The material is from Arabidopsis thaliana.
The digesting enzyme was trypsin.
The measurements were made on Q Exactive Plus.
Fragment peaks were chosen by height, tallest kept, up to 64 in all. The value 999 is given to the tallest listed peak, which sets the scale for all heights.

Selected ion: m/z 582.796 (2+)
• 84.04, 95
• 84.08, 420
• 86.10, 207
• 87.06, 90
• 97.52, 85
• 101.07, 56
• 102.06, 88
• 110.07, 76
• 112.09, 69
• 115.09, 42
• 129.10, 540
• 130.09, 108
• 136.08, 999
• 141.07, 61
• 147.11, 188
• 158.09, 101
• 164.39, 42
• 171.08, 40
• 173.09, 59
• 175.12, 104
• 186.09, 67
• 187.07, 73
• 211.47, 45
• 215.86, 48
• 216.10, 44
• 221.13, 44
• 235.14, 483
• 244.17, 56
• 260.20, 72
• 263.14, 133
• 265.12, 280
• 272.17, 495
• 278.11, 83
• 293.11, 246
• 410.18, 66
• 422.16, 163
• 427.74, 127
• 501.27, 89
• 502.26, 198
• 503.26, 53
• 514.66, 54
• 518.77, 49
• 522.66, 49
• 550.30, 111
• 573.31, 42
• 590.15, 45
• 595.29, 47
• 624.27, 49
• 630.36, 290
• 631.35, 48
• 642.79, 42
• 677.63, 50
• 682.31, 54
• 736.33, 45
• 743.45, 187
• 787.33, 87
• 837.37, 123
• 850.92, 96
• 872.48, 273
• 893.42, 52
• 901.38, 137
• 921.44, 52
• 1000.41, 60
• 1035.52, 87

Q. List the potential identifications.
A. YEELKTEPR (confidence 0.99)

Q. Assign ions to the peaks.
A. 136.08 imm. Y; 272.17 y2; 84.08 imm. K-NH3; 630.36 y5; 265.12 a2; 872.48 y7; 293.11 b2; 86.10 imm. L/I; 502.26 y4; 743.45 y6; 422.16 b3; 427.74 y7-H2O(2+); 175.12 y1; 158.09 y1-NH3; 84.04 imm. E-H2O; 501.27 y8(2+); 102.06 imm. E; 112.09 imm. R-NH3; 893.42 b7